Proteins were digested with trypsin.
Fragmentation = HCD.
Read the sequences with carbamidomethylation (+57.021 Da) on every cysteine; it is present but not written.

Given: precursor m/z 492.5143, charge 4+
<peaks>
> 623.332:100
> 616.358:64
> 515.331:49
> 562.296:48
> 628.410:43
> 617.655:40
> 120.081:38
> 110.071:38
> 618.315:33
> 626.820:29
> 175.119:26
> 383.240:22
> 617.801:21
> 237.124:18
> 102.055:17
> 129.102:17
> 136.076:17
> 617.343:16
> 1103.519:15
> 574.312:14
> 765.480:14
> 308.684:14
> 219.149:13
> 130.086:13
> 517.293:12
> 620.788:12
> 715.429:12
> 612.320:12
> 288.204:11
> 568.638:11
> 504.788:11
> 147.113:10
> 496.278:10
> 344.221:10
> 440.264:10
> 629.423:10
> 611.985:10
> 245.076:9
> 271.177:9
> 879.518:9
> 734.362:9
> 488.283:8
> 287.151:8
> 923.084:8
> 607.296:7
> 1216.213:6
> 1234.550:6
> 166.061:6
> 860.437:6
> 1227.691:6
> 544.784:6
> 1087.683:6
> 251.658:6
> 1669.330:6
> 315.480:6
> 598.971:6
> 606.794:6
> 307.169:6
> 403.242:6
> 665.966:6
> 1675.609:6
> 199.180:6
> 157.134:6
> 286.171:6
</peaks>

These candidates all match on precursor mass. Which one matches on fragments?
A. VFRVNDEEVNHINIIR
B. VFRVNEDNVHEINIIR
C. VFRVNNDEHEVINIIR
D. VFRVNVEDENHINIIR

Answer: D, VFRVNVEDENHINIIR. Matched b and y ions per candidate: 15 for A, 11 for B, 11 for C and 18 for D.

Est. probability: 99%
Assigned peaks:
175.119	y1
288.204	y2
515.331	y4
628.410	y5
765.480	y6
383.240	y6++
879.518	y7
440.264	y7++
504.788	y8++
562.296	y9++
626.820	y10++
574.312	y14+++
623.332	y15+++
403.242	b3
251.658	b4++
616.358	b5
308.684	b5++
715.429	b6
271.177	y2-NH3
496.278	y8-NH3++
617.801	y10-H2O++
618.315	y10-NH3++
219.149	a2
245.076	internal ED
517.293	internal FRVN
102.055	Imm-E
110.071	Imm-H
120.081	Imm-F